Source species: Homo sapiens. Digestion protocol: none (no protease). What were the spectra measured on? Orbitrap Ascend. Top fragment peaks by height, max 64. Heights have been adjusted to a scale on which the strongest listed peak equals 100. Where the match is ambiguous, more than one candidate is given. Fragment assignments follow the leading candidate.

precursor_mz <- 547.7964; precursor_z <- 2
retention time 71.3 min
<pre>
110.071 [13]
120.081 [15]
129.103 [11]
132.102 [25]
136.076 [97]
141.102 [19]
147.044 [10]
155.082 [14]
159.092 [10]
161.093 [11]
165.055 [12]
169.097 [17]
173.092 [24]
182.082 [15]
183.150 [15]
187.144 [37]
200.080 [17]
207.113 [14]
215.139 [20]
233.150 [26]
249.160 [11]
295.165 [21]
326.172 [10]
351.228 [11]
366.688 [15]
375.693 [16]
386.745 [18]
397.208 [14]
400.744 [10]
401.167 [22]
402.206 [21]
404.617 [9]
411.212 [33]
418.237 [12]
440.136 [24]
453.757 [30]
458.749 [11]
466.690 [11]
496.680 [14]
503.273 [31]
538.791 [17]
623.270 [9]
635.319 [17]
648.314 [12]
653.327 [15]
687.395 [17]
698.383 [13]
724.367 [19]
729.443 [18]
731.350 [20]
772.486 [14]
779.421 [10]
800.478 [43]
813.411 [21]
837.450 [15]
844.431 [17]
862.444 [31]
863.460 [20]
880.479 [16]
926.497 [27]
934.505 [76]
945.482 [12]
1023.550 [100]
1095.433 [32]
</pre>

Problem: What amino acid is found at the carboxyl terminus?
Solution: Alanine, i.e. A.

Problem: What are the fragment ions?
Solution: 161.093 is y(2) | 698.383 is y(7) | 813.411 is y(8) | 926.497 is y(9) | 1023.550 is y(10) | 169.097 is b(2) | 397.208 is b(4) | 411.212 is b(8)^2 | 934.505 is b(9) | 503.273 is b(10)^2 | 402.206 is b(8)-H2O^2 | 458.749 is b(9)-H2O^2 | 141.102 is a(2) | 538.791 is precursor-H2O^2 | 326.172 is int(PLD) | 110.071 is imm H

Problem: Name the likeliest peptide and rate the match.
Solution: APLDSIHSLAA - 99%

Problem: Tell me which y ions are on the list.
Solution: y2, y7, y8, y9 and y10.

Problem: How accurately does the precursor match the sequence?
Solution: A theoretical m/z of 547.7957 puts the error at +1.3 ppm.